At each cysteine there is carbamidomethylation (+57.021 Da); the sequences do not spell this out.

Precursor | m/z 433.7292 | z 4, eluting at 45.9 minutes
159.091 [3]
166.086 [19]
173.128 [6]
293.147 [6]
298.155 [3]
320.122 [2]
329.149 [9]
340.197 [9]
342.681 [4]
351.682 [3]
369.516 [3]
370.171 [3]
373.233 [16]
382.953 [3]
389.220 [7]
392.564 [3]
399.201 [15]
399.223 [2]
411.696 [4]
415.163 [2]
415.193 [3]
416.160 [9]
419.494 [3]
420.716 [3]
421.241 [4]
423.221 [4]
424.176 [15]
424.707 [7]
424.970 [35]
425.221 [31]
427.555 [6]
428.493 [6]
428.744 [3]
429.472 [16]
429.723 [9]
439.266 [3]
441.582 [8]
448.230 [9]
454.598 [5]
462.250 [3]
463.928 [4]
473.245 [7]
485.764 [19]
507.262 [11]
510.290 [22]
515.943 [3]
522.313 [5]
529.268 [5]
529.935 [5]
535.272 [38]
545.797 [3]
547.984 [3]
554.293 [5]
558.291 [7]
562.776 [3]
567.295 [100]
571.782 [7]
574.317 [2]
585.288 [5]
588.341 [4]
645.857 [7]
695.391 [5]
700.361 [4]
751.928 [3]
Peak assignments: 159.091 Imm-W; 293.147 y4²⁺; 298.155 b2-NH3; 342.681 y5²⁺; 351.682 b5-NH3²⁺; 399.223 y6²⁺; 429.472 parent-NH3⁴⁺; 429.723 parent-NH3⁴⁺ iso1; 448.230 y3; 462.250 b3; 473.245 y11³⁺; 507.262 y8²⁺; 535.272 y12³⁺; 562.776 y9-H2O²⁺; 571.782 y9²⁺; 585.288 y4; 700.361 y11-H2O²⁺
Proposed peptide: KWFKESELVHSRW
Probability correct: 99%
Monoisotopic mass: 1730.8893 Da
Matched intensity: 23%
Cleavages seen: 9 of 12
Source protein: Chlorophyll a-b binding protein, chloroplastic (LhcI-5, Q75VY6)
Protein positions: 65-77
Neutral mass: 1730.888 Da
Residues whose order the peaks leave open: S6-E7, S11-W13

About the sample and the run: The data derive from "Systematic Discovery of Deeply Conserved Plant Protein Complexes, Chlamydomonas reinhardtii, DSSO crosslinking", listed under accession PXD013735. Sample: Chlamydomonas reinhardtii. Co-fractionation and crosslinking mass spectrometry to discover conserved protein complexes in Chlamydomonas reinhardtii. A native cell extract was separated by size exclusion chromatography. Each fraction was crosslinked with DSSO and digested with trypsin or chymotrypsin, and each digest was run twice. Experimental condition: run type: fraction series; strain: UTEX 90; material: whole-cell native extract; treatment: DSSO crosslinking (0.5 mM, 1 hour); extract: size exclusion chromatography fraction of native extract; fraction: SEC fraction 16. The protein sample was treated with chymotrypsin for digestion. MS/MS on Orbitrap Fusion Lumos, fragmentation by CID.